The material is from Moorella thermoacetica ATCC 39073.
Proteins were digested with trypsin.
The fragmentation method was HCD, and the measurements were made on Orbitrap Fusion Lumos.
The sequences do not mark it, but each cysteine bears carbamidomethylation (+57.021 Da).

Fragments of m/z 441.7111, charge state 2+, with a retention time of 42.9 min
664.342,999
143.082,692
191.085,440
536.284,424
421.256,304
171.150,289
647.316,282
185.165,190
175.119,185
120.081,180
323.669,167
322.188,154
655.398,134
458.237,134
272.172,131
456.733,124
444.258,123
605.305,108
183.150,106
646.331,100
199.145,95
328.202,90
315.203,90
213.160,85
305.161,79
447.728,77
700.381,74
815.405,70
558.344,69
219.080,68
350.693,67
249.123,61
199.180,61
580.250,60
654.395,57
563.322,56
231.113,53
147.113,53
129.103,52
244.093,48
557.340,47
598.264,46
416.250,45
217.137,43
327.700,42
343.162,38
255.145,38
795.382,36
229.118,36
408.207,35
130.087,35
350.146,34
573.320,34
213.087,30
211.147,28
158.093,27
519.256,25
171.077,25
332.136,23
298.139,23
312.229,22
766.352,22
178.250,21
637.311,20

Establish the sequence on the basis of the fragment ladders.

At charge 2+, a precursor m/z of 441.7111 gives a neutral mass of 881.408 Da.

The y ions, taken from the C-terminus, build up from water plus a proton (19.018):
y1 175.119: +156.101 = R
y2 322.188: +147.069 = F
y3 421.256: +99.068 = V
y4 536.284: +115.028 = D
y5 664.342: +128.058 = Q
y6 795.382: +131.040 = M
The whole peptide (MH+) lies 87.03 above the last y ion, matching S

The peptide comes out as SMQDVFR, calculated mass 881.407 Da.

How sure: 99%
Fragment matches: 120.081 imm. F, 158.093 y1-NH3, 175.119 y1, 191.085 a2, 219.080 b2, 244.093 internal QD, 305.161 y2-NH3, 322.188 y2, 323.669 y5-H2O^2, 343.162 internal QDV, 421.256 y3, 519.256 y4-NH3, 536.284 y4, 646.331 y5-H2O, 647.316 y5-NH3, 664.342 y5, 795.382 y6
Likely co-fragmented peptide: VVLVPDHFTPAK/3 at m/z 441.59, with 147.113 y1, 199.145 b2, 312.229 b3, 315.203 y3, 416.250 y4, 563.322 y5, 700.381 y6, 815.405 y7